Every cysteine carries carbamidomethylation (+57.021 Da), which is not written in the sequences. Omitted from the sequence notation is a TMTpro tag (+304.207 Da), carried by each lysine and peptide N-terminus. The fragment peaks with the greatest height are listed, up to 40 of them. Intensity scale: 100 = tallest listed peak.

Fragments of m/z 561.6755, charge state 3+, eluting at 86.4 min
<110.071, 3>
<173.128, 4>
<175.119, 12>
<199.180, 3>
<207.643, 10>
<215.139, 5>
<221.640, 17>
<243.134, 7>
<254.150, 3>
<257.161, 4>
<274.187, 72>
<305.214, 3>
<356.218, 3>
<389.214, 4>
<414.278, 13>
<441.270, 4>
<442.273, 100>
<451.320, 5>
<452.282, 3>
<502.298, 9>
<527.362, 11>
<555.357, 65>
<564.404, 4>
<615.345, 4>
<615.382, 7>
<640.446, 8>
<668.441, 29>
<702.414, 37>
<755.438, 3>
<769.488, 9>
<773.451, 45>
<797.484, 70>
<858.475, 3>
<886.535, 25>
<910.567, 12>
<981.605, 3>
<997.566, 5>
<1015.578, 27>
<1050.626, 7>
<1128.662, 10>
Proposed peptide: HILELASILDVR (confident, 99%)
Molecular formula: C70[13C]7H132N18[15N]2O21
Explained intensity: 94%
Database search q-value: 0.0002
Source protein: Protein SCAI (Scai, A0A8I6GB80)
Position in protein: 585-596
Precursor neutral mass: 1682.005 Da
Annotation: 442.273 is b(1) | 274.187 is y(2) | 797.484 is b(4) | 555.357 is b(2) | 773.451 is y(7) | 702.414 is y(6) | 668.441 is b(3) | 1015.578 is y(9) | 886.535 is y(8) | 221.640 is b(1)^2 | 414.278 is a(1) | 175.119 is y(1) | 910.567 is b(5) | 527.362 is a(2) | 1128.662 is y(10) | 502.298 is y(4) | 769.488 is a(4) | 640.446 is a(3) | 243.134 is internal LE | 615.382 is y(5) | 1050.626 is b(7)-H2O | 215.139 is internal LE-CO | 997.566 is y(9)-H2O | 389.214 is y(3) | 441.270 is internal ILDV | 257.161 is y(2)-NH3 | 981.605 is b(6) | 305.214 is whole tag | 356.218 is internal ILE | 110.071 is Imm-H | 755.438 is y(7)-H2O

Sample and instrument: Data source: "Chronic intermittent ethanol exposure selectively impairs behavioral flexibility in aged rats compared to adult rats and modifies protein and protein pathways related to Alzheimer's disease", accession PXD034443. Material from Rattus norvegicus was analysed. Digestion was done with trypsin. Note that the instrument was Q Exactive HF.